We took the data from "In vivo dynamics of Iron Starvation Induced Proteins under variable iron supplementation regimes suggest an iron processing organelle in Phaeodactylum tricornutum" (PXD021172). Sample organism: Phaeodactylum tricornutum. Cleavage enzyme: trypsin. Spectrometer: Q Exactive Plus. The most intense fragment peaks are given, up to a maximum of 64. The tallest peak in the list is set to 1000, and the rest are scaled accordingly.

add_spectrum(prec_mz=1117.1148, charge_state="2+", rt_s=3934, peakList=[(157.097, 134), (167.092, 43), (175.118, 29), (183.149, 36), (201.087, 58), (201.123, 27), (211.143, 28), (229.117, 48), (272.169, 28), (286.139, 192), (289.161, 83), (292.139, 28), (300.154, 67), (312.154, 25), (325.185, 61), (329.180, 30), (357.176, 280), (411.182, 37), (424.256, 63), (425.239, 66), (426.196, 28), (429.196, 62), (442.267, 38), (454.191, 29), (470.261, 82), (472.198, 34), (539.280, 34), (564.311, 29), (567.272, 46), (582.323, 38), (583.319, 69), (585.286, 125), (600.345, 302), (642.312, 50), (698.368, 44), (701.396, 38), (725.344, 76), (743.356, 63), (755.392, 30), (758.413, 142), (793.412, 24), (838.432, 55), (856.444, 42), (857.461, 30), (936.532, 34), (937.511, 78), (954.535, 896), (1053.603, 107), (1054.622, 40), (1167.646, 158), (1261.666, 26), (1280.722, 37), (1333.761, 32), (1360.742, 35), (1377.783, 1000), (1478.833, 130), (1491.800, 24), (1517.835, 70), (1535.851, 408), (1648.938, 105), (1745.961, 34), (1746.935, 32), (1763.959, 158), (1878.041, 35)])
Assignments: no assignments
Suggested sequence: no reliable match